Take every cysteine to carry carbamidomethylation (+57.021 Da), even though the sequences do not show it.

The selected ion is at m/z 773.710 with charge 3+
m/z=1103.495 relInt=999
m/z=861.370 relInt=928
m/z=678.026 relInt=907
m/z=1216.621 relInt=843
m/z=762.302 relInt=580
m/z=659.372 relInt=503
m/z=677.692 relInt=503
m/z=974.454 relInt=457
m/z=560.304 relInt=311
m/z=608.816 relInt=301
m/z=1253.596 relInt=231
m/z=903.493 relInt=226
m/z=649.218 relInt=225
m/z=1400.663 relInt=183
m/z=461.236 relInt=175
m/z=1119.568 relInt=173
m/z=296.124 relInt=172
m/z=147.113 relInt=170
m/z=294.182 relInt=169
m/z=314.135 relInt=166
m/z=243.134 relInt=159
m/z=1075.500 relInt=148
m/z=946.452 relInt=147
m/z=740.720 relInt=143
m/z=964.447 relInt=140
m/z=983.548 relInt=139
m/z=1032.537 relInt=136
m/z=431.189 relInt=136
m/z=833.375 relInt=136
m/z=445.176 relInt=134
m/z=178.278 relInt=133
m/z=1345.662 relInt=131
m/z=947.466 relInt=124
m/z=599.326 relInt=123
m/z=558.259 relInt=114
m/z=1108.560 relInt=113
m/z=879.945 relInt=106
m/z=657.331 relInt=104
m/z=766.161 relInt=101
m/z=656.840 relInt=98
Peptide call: RGCDCLVLEPSEMIVVENAK
Estimated confidence: 99%
Chemical formula: C96H163N27O33S3
Explained intensity: 69%
Bond coverage: 12 of 19
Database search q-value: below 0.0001
Source protein: Rap guanine nucleotide exchange factor 6 (RAPGEF6, Q8TEU7)
Fragment annotation: y1 147.113, int. LE 243.134, int. EPS-18 296.124, int. EPS 314.135, b7(2+) 431.189, int. PSEM 445.176, y4 461.236, int. PSEMI 558.259, y5 560.304, y11(2+) 608.816, b5 649.218, int. PSEMIV 657.331, y6 659.372, b6 762.302, a7 833.375, b7 861.370, y8 903.493, b8 974.454, y9 1032.537, a9 1075.500, b9 1103.495, y10 1119.568, y11 1216.621, y12 1345.662

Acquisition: The study covers Homo sapiens and Mus musculus. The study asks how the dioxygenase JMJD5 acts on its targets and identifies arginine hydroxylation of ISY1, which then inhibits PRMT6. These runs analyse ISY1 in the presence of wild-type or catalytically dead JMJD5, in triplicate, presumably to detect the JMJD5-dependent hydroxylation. Sample details: genotype: JMJD5 catalytically dead mutant. Enzymatic digestion was performed using trypsin. For these measurements the instrument was Orbitrap Fusion Lumos and fragmentation was done by HCD.